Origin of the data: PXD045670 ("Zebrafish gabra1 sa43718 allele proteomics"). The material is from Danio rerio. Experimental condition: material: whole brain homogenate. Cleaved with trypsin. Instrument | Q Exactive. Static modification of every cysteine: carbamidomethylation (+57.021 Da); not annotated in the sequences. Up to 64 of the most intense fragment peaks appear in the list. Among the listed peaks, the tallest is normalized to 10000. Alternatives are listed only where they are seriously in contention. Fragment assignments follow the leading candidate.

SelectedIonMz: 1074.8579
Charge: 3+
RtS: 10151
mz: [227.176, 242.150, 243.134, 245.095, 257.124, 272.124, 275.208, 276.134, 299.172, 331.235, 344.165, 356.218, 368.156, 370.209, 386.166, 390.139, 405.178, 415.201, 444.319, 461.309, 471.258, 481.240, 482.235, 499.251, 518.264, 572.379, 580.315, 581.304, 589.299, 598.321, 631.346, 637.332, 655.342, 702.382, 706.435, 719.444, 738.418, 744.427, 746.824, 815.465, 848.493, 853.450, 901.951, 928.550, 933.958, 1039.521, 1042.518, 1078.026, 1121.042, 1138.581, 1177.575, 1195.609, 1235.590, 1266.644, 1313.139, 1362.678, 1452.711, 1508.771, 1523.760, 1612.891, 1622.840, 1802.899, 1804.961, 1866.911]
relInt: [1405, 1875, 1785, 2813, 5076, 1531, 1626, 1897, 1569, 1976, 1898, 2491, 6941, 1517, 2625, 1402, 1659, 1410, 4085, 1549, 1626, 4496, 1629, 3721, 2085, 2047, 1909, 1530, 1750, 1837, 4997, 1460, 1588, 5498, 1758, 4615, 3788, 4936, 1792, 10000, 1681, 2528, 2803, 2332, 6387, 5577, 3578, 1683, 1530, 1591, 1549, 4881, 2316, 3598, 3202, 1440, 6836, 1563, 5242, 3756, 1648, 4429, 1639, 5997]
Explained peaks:
ion	m/z
y2	275.208
y4	461.309
y6	738.418
y7	853.450
y8	1039.521
y9	1138.581
y10	1195.609
y11	1266.644
y13	1452.711
y14	1523.760
y15	1622.840
y17	1866.911
y17++	933.958
y21++	1121.042
y22++	1177.575
y25++	1313.139
y26++	1362.678
b4	386.166
b5	499.251
b6	598.321
b7	655.342
y10-H2O++	589.299
y17-CH4SO	1802.899
b4-H2O	368.156
b5-H2O	481.240
b6-H2O	580.315
b6-NH3	581.304
b7-H2O	637.332
a5	471.258
int(QL)	242.150
int(PM[+15.9949])	245.095
int(AGQ)	257.124
int(GVD)	272.124
int(GQL)	299.172
int(PM[+15.9949]V)	344.165
int(AGQL)	370.209
int(PM[+15.9949]VA)	415.201
Candidate: EAGQLVGVDLSTGEPM[+15.9949]VAGEAGVWDNYSVKK
Chance of being right: 0.99
Chemical formula: C140H220N36O49S; Theoretical neutral mass: 3221.5551 Da; Mass error: -1.0 ppm; From protein: Chaperonin-containing TCP1, subunit 6A (zeta 1) (cct6a, Q7ZYX4); Residues: 472-502; Stretches of unproven order: E1-Q4, V8-D9, S11-E14, P15-M16, G19-E20, N26-Y27, S28-V29